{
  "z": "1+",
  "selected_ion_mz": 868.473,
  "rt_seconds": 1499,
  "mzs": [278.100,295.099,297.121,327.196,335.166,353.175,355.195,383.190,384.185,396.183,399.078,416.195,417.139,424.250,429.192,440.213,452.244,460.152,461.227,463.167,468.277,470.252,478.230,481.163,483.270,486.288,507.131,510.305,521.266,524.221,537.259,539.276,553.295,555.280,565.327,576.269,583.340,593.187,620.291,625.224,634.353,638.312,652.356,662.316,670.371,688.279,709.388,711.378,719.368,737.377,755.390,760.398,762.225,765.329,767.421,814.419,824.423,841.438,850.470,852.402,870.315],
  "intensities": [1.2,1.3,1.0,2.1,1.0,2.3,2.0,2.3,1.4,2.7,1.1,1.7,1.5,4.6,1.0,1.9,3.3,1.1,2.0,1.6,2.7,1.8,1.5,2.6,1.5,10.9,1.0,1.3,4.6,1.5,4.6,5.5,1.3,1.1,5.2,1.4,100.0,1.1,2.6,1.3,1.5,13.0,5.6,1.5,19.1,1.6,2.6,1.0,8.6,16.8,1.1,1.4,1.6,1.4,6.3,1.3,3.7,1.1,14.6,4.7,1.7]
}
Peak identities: 486.288 y5 | 583.340 y6 +P | 670.371 y7 +S | 767.421 y8 +P | 383.190 b4 | 537.259 b6 +PG | 638.312 b7 +T | 737.377 b8 +V | 468.277 y5-H2O | 565.327 y6-H2O | 652.356 y7-H2O | 719.368 b8-H2O | 355.195 a4 | 709.388 a8 | 353.175 int PPGT | 452.244 int PPGTV
Putative peptide: TPSPPGTVL [99%]
PTMs: none
Chemical formula: C39H65N9O13
Monoisotopic mass: 867.4702 Da
Matched intensity: 68%
Bonds covered: 7 of 8
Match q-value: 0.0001
Protein match: Neurogenic locus notch homolog protein 2 (NOTCH2, Q04721)
Position in protein: 2068-2076
Measured neutral mass: 867.466 Da
Stretches of unproven order: P5-G6

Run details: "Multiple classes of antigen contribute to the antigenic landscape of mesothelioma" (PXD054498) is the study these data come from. Source organism: Homo sapiens. Recorded for this sample: material: pleural effusion cells; clinical group: epithelioid malignant pleural mesothelioma; extract: HLA class I peptides (W6/32 immunoprecipitation). These peptides were analyzed without prior protease digestion. Source instrument: Bruker Daltonics timsTOF series.